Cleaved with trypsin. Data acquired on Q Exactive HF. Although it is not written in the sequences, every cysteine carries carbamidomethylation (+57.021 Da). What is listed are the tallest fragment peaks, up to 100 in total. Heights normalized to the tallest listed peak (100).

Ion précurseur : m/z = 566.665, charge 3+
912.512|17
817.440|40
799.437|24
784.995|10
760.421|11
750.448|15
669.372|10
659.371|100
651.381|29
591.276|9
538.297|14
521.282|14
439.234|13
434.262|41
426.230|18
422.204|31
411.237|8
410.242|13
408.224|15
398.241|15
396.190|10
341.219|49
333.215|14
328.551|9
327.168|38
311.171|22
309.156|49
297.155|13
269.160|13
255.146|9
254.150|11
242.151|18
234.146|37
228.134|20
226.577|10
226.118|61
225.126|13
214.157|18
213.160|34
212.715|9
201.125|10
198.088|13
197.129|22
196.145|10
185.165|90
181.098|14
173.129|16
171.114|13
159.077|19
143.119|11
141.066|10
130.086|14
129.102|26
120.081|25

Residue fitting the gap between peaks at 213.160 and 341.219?
A gap of 128.059 fits glutamine (Q), residue mass 128.059.

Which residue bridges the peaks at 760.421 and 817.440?
The match is glycine (G): gap 57.019, residue mass 57.021.

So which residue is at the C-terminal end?
Lysine [K].

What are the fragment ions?
234.146: y2
333.215: y3
434.262: y4
659.371: y6
760.421: y7
817.440: y8
213.160: b2
341.219: b3
129.102: y1-H2O
130.086: y1-NH3
799.437: y8-H2O
912.512: y9-H2O
651.381: b7-H2O
750.448: b8-H2O
185.165: a2
141.066: internal GT-H2O
143.119: internal LG-CO
159.077: internal GT
171.114: internal LG
173.129: internal TV-CO
201.125: internal TV
214.157: internal QL-CO
226.118: internal PQ
228.134: internal VQ
242.151: internal QL
309.156: internal TPQ-H2O
327.168: internal TPQ
398.241: internal VQLG

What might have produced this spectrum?
LVQLGGTVLGTPQTVSK (99%)

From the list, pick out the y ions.
y2, y3, y4, y6, y7 and y8.

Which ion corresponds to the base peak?
Assignment for m/z 659.371: y6, i.e. the last 6 residues (PQTVSK), charge 1+.

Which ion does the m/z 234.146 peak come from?
m/z 234.146 is labelled y2, which refers to the last 2 residues (SK), charge 1+.